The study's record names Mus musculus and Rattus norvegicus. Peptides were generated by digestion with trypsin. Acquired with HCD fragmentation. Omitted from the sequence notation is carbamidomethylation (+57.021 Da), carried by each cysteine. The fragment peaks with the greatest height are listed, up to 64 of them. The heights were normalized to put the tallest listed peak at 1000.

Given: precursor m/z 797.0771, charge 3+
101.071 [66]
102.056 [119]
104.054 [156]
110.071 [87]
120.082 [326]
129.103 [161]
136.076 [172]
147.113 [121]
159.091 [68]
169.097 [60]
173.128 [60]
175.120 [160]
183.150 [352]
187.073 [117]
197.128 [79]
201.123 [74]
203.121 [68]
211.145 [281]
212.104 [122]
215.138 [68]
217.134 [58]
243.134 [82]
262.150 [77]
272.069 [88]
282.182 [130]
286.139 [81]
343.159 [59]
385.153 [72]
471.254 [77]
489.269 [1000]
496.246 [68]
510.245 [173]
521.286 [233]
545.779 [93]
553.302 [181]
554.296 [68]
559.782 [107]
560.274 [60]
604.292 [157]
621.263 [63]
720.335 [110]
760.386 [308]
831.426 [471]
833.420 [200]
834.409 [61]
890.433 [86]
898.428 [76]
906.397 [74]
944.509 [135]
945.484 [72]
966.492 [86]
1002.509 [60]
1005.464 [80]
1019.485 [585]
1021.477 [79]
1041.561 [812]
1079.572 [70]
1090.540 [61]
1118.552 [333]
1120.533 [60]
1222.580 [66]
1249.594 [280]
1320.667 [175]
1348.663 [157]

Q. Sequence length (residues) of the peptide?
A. Peptide length = 23 residues.

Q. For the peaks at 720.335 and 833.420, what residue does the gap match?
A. Between the peaks lies a gap of 113.085, matching leucine or isoleucine (L/I), for which the residue mass is 113.084.

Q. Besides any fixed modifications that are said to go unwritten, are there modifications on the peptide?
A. None.

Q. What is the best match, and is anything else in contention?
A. FSRDDVIGEVMVPLAGVDPSTGK, 0.99

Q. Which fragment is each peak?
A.
| m/z | ion |
|---|---|
| 147.11 | y1+ |
| 489.27 | y5+ |
| 604.29 | y6+ |
| 760.39 | y8+ |
| 831.43 | y9+ |
| 944.51 | y10+ |
| 1041.56 | y11+ |
| 521.29 | y11++ |
| 621.26 | b5+ |
| 720.34 | b6+ |
| 833.42 | b7+ |
| 890.43 | b8+ |
| 1019.49 | b9+ |
| 510.25 | b9++ |
| 1118.55 | b10+ |
| 559.78 | b10++ |
| 1249.59 | b11+ |
| 1348.66 | b12+ |
| 129.10 | y1-H2O+ |
| 471.25 | y5-H2O+ |
| 1320.67 | a12+ |
| 183.15 | int PL-CO |
| 187.07 | int GE |
| 197.13 | int VP |
| 211.15 | int PL |
| 282.18 | int PLA |
| 286.14 | int GEV |
| 553.30 | int PLAGVD |
| 102.06 | immonium E |
| 104.05 | immonium M |
| 120.08 | immonium F |

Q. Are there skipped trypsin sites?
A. Cleavage did not occur after R3; the total is 1.

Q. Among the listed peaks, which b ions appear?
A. b5, b6, b7, b8, b9, b10, b11 and b12.